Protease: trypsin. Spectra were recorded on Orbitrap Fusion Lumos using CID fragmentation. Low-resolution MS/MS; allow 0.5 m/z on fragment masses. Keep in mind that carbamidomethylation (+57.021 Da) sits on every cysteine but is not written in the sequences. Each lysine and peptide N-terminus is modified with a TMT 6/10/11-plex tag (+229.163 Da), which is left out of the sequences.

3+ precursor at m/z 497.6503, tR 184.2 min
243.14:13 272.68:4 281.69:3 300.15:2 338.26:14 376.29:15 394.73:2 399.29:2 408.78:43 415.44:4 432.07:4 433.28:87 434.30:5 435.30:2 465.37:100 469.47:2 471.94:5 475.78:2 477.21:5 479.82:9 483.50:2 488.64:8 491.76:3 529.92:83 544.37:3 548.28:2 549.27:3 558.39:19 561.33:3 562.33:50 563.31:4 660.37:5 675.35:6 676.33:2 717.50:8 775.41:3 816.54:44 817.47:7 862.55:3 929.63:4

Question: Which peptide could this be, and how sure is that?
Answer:
1) FLAVGVLEGK, firm

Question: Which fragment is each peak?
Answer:
* 376.29 = y1
* 433.28 = y2
* 562.33 = y3
* 675.35 = y4
* 338.26 = y4++
* 561.33 = b3
* 660.37 = b4
* 717.50 = b5
* 816.54 = b6
* 408.78 = b6++
* 929.63 = b7
* 465.37 = b7++
* 529.92 = b8++
* 434.30 = y2 M+1
* 563.31 = y3 M+1
* 676.33 = y4 M+1
* 817.47 = b6 M+1

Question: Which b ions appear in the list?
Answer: b3, b4, b5, b6, b7 and b8.